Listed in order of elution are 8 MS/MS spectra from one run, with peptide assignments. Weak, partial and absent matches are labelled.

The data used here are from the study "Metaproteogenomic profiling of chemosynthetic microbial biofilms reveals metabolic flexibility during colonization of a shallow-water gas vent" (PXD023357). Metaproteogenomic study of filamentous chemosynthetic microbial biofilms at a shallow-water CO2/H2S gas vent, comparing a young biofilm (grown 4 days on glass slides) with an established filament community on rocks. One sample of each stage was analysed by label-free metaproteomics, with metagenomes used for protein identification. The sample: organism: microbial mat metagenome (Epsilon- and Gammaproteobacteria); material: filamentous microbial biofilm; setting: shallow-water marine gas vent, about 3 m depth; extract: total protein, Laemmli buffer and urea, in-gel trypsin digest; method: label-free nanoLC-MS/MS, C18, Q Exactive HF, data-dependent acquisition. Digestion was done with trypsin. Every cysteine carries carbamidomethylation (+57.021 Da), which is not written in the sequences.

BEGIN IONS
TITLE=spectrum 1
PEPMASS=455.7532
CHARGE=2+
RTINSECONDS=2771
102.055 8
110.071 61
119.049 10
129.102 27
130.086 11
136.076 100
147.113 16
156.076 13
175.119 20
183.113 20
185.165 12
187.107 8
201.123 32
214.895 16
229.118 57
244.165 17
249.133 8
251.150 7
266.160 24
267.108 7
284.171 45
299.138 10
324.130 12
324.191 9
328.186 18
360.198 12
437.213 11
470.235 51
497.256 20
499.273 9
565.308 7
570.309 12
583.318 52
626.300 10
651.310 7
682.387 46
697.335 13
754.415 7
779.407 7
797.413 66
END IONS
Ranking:
* IDVIGEHK, 0.98
Explained intensity: 62% | Backbone bonds with an ion: 6 of 7 | Neutral mass: 909.492 Da
Identified fragments: y(7)+ at 797.413, imm H at 110.071, b(2)+ at 229.118, y(5)+ at 583.318, y(4)+ at 470.235, y(6)+ at 682.387, y(2)+ at 284.171, a(2)+ at 201.123, y(1)-H2O+ at 129.102, y(2)-H2O+ at 266.160, b(3)+ at 328.186, y(1)+ at 147.113, int GEH at 324.130, int IGEH at 437.213, y(1)-NH3+ at 130.086, imm E at 102.055, y(7)-H2O+ at 779.407, y(5)-H2O+ at 565.308, int EH at 267.108

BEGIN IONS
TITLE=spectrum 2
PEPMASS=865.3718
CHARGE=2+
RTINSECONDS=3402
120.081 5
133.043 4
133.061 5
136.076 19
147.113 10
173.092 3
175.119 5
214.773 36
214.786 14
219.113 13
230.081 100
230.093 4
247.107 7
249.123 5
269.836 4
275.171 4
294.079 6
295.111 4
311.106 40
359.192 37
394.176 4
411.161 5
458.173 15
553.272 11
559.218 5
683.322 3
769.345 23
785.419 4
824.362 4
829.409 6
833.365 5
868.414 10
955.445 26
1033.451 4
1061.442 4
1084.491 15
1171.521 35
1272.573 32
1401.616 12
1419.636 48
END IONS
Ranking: no peptide assigned
Neutral mass: 1728.729 Da

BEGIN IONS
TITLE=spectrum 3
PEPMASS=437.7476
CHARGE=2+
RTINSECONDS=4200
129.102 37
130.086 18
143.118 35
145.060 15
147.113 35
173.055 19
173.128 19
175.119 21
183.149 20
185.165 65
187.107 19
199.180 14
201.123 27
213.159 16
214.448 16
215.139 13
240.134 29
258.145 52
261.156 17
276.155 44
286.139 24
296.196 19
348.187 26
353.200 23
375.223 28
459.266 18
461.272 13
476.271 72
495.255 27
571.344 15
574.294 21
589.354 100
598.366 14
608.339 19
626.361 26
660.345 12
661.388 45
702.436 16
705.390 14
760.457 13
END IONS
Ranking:
* DGLLTVEK, 0.95
Explained intensity: 50% | Backbone bonds with an ion: 6 of 7 | Neutral mass: 873.481 Da
Identified fragments: y(5)+ at 589.354, y(4)+ at 476.271, a(3)+ at 258.145, y(2)+ at 276.155, y(1)-H2O+ at 129.102, y(1)+ at 147.113, y(3)+ at 375.223, int TV at 201.123, b(3)+ at 286.139, b(2)+ at 173.055, int TV-CO at 173.128, y(1)-NH3+ at 130.086, y(6)+ at 702.436, y(5)-H2O+ at 571.344, a(2)+ at 145.060, int LT at 215.139

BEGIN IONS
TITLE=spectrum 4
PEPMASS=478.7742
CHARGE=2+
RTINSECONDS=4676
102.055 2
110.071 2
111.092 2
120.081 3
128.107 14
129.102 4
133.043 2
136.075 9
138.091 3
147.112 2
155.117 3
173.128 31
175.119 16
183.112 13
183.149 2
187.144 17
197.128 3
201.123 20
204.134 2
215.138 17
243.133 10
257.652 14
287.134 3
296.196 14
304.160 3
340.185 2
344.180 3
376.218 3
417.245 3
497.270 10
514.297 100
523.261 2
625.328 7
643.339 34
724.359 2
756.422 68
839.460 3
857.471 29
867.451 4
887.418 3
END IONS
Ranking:
* VTLEPLER, 0.99
Explained intensity: 87% | Backbone bonds with an ion: 7 of 7 | Neutral mass: 955.534 Da
Identified fragments: y(4)+ at 514.297, y(6)+ at 756.422, y(5)+ at 643.339, a(2)+ at 173.128, y(7)+ at 857.471, b(2)+ at 201.123, int TL at 215.138, int TL-CO at 187.144, y(1)+ at 175.119, b(3)-H2O+ at 296.196, y(4)++ at 257.652, b(2)-H2O+ at 183.112, int LE at 243.133, y(4)-NH3+ at 497.270, y(5)-H2O+ at 625.328, int TLE at 344.180, y(3)+ at 417.245, y(7)-H2O+ at 839.460, int TL-H2O at 197.128, y(2)+ at 304.160, y(2)-NH3+ at 287.134, int LEP at 340.185, imm E at 102.055

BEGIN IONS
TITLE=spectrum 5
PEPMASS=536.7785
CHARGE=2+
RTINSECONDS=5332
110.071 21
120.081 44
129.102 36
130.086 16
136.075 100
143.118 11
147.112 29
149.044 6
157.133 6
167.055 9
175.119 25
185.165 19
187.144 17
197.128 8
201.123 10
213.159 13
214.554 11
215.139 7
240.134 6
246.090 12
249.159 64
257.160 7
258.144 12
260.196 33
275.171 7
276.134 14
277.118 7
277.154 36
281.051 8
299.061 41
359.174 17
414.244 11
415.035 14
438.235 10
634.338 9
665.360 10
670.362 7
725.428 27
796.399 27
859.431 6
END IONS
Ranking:
* YIMNLYQK, 0.90
Explained intensity: 50% | Backbone bonds with an ion: 5 of 7 | Neutral mass: 1071.542 Da
Identified fragments: imm Y at 136.075, a(2)+ at 249.159, b(2)+ at 277.154, y(1)-H2O+ at 129.102, y(1)+ at 147.112, y(6)+ at 796.399, int IMN at 359.174, y(1)-NH3+ at 130.086, y(2)-NH3+ at 258.144, int MN at 246.090, y(5)+ at 665.360, y(3)+ at 438.235, y(2)+ at 275.171, y(2)-H2O+ at 257.160

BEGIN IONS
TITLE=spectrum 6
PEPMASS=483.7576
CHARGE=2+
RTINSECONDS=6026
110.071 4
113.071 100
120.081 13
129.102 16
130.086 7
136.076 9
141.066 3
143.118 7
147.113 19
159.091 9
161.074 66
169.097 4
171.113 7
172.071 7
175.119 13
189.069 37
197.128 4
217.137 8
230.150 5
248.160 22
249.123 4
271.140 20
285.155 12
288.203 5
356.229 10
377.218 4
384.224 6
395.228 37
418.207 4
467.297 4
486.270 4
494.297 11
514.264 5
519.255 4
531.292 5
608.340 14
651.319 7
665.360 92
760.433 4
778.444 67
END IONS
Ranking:
* GMLGNVFTK, 0.99
Explained intensity: 71% | Backbone bonds with an ion: 7 of 8 | Neutral mass: 965.501 Da
Identified fragments: y(6)+ at 665.360, y(7)+ at 778.444, a(2)+ at 161.074, b(2)+ at 189.069, y(3)+ at 395.228, y(2)+ at 248.160, int GNV at 271.140, y(1)+ at 147.113, y(1)-H2O+ at 129.102, y(5)+ at 608.340, imm F at 120.081, int LGN at 285.155, y(4)+ at 494.297, int GN at 172.071, int LG-CO at 143.118, y(1)-NH3+ at 130.086, int LG at 171.113, int LGNV at 384.224, y(2)-H2O+ at 230.150, int GNVF at 418.207, int FT at 249.123, y(3)-H2O+ at 377.218, y(7)-H2O+ at 760.433

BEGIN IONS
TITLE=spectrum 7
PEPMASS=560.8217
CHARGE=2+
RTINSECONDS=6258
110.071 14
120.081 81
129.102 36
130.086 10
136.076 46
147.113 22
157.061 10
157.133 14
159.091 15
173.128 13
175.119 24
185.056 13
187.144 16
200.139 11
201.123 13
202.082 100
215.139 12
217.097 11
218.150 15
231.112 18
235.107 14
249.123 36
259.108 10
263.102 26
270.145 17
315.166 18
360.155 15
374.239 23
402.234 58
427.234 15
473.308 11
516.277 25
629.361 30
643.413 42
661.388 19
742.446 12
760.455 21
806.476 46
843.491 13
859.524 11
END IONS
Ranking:
* SNIYGLVGVAK, 0.98
Explained intensity: 43% | Backbone bonds with an ion: 7 of 10 | Neutral mass: 1119.629 Da
Identified fragments: b(2)+ at 202.082, y(8)+ at 806.476, imm Y at 136.076, y(7)+ at 643.413, y(1)-H2O+ at 129.102, y(4)+ at 374.239, y(1)+ at 147.113, b(3)+ at 315.166, y(2)+ at 218.150, y(2)-NH3+ at 201.123, b(2)-NH3+ at 185.056, y(5)+ at 473.308, y(2)-H2O+ at 200.139, y(1)-NH3+ at 130.086

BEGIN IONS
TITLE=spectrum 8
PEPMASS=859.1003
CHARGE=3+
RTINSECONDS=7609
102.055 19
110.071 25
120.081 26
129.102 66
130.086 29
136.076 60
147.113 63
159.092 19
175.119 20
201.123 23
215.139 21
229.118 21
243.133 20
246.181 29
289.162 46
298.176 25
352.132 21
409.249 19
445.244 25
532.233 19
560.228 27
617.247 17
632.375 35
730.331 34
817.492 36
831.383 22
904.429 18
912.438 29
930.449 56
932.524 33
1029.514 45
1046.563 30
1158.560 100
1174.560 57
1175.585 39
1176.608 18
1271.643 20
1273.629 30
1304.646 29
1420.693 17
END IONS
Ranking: no confident match
Neutral mass: 2574.279 Da